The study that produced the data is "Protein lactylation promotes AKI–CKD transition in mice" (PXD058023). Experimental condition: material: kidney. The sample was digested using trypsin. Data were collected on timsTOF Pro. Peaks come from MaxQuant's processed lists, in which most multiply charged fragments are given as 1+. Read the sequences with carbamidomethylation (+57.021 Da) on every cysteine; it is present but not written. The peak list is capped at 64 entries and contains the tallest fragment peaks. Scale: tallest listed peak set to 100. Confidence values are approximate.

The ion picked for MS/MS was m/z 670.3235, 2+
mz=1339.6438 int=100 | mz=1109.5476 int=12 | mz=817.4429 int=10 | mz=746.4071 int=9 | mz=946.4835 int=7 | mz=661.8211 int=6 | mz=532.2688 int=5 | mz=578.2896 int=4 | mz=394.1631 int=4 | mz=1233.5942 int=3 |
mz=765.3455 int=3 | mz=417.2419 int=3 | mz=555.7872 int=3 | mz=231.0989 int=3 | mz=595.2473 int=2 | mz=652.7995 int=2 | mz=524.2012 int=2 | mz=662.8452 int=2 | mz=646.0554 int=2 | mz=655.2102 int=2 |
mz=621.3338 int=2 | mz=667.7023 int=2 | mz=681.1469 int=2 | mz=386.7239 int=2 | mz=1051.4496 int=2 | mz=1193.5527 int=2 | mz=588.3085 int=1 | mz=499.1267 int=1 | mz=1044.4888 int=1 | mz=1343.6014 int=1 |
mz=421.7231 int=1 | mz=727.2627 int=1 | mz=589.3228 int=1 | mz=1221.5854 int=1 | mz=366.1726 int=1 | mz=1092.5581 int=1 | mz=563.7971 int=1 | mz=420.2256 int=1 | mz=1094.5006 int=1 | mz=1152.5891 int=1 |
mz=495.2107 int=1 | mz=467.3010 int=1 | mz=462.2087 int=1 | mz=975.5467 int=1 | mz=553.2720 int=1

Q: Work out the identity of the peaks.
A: [(417.2419, "y4"), (532.2688, "y5"), (746.4071, "y6"), (817.4429, "y7"), (946.4835, "y8"), (1109.5476, "y9"), (231.0989, "b2"), (394.1631, "b3"), (462.2087, "b7++"), (1051.4496, "b8"), (1193.5527, "b10"), (1221.5854, "y10-NH3"), (366.1726, "a3"), (661.8211, "prec-NH3++"), (1339.6438, "prec")]

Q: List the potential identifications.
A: TEYEAK[+86.0368]DQAAK [90%]

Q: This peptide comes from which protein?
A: Polyadenylate-binding protein-interacting protein 1 (Paip1, Q8VE62), residues 169 to 179.